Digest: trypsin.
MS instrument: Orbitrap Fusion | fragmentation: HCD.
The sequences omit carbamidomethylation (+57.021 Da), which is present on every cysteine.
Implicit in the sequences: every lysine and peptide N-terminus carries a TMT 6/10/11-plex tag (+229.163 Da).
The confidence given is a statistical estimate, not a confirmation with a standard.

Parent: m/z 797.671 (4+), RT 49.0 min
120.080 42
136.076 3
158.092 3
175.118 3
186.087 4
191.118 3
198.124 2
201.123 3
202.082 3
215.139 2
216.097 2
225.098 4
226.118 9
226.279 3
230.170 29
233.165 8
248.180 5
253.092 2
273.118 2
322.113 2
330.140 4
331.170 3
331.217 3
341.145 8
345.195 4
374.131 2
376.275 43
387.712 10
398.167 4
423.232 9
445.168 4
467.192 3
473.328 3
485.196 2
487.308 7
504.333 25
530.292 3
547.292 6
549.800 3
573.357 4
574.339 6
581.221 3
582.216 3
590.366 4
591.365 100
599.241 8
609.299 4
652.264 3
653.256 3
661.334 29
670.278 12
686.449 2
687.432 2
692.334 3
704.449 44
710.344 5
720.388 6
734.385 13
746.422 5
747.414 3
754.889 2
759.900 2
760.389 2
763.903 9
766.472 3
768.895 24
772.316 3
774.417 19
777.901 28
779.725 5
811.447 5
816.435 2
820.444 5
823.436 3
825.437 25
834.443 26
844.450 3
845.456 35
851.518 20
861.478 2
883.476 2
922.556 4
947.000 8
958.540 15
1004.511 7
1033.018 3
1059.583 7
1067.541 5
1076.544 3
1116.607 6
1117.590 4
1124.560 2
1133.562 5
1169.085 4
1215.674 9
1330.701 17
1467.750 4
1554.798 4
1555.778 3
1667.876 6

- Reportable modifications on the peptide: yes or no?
  None to report.

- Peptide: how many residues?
  26 amino acid residues.

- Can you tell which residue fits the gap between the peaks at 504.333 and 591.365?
  The gap amounts to 87.032; the matching residue is serine (S) at residue mass 87.032.

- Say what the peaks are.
  376.28  y1
504.33  y2
591.37  y3
704.45  y4
851.52  y5
922.56  y6
331.22  b1
547.29  b3
661.33  b4
774.42  b5
845.46  b6
958.54  b7
1059.58  b8
1116.61  b9
1215.67  b10
1330.70  b11
1467.75  b12
734.39  b12++
1554.80  b13
777.90  b13++
1667.88  b14
834.44  b14++
947.00  b16++
1004.51  b17++
1033.02  b18++
1076.54  b19++
1133.56  b20++
1169.09  b21++
487.31  y2-NH3
573.36  y3-H2O
574.34  y3-NH3
768.90  b13-H2O++
825.44  b14-H2O++
1067.54  b19-H2O++
1124.56  b20-H2O++
746.42  a5
158.09  int(NA-CO)
186.09  int(NA)
198.12  int(PQ-CO)
201.12  int(SL)
202.08  int(SN)
215.14  int(LT)
216.10  int(SQ)
225.10  int(HS)
226.12  int(PQ)
253.09  int(DH)
273.12  int(SNA)
330.14  int(GSNA)
341.15  int(PQD)
374.13  int(DGSN)
398.17  int(PQDG)
485.20  int(PQDGS)
599.24  int(PQDGSN)
120.08  Imm-F
230.17  tag ion

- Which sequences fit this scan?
  TSENLALTGVDHSLPQDGSNAFISQK, probability 0.99

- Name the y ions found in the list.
  y1, y2, y3, y4, y5 and y6.